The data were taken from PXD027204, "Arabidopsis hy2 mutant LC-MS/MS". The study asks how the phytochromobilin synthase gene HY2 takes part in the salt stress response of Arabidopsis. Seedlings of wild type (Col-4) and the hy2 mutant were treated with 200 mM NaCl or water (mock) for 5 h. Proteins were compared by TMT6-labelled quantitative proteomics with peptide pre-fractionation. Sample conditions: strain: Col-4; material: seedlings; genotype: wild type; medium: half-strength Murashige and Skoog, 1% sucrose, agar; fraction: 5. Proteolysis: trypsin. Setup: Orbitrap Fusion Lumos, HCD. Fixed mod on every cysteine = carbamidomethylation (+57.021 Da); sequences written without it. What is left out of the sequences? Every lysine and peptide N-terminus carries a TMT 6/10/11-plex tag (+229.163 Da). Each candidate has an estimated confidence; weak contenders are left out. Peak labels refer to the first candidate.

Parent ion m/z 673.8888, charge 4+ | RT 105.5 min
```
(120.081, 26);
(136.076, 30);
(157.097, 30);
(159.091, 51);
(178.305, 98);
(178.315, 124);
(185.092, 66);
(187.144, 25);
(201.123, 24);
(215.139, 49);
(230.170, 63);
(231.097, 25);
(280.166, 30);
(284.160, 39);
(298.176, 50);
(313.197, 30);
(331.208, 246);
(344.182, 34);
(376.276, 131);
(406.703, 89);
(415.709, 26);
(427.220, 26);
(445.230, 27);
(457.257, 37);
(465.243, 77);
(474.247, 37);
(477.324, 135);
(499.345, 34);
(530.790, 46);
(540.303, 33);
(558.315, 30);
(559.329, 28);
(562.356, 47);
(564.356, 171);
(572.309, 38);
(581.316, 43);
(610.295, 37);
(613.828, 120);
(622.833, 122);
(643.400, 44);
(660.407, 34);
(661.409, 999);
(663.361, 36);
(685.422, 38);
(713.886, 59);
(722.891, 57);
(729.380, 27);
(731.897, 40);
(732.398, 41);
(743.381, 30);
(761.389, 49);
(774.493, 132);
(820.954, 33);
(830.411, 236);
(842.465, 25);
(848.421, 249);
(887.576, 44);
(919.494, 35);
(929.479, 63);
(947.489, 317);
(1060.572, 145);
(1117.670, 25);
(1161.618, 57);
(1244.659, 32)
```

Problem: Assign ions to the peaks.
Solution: {"376.276": "y1", "477.324": "y2", "564.356": "y3", "661.409": "y4", "331.208": "y4++", "774.493": "y5", "887.576": "y6", "1117.670": "y8", "559.329": "b3", "761.389": "b5", "848.421": "b6", "947.489": "b7", "1060.572": "b8", "1161.618": "b9", "643.400": "y4-H2O", "743.381": "b5-H2O", "830.411": "b6-H2O", "929.479": "b7-H2O", "1244.659": "b10-H2O", "919.494": "a7", "157.097": "int PS-CO", "185.092": "int PS", "187.144": "int LT-CO", "201.123": "int TV", "215.139": "int LT", "231.097": "int TE", "280.166": "int LPS-H2O", "298.176": "int LPS", "344.182": "int LTE", "445.230": "int TLTE", "230.170": "tag ion"}

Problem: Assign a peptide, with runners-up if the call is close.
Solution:
1. IDTDSSVLTTVTLTEILPSTK (very high, 99%)

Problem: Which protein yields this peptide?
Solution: Mitochondrial outer membrane protein porin 2 (VDAC2, Q9FJX3), residues 71 to 91 (not unique: other genes encoding it, 2).